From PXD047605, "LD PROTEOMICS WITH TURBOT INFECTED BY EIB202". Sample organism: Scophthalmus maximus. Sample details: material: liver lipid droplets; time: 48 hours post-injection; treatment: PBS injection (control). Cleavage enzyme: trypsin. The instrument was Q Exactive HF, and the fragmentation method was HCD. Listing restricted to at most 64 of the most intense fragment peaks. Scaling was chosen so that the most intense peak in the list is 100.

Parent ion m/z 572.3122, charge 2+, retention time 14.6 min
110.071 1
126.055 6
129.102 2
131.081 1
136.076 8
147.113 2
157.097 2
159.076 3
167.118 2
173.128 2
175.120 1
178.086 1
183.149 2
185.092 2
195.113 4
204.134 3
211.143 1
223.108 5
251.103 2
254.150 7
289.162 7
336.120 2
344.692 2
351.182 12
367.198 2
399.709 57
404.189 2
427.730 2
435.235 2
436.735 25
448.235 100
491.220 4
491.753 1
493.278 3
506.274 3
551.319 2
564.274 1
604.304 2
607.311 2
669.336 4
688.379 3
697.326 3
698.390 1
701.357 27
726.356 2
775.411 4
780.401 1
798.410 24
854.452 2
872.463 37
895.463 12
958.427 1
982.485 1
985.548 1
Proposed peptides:
- ASIPSHLAYGK [99%]
Elemental formula: C52H82N14O15
Mass error: +1.3 ppm
Cleavages seen: 8 of 10
Measured neutral mass: 1142.610 Da
Residues whose order the peaks leave open: A1-S2, L7-A8
Interpreted peaks: [(872.463, "y8"), (436.735, "y8++"), (136.076, "Imm-Y"), (254.150, "b3-H2O"), (775.411, "y7"), (669.336, "int. PSHLAY"), (506.274, "int. PSHLA"), (159.076, "b2"), (493.278, "y9++"), (204.134, "y2"), (688.379, "y6"), (129.102, "y1-H2O"), (551.319, "y5"), (344.692, "y6++"), (854.452, "y8-H2O"), (435.235, "int. IPSH"), (427.730, "y8-H2O++"), (367.198, "y3"), (147.113, "y1"), (110.071, "Imm-H"), (985.548, "y9"), (131.081, "a2")]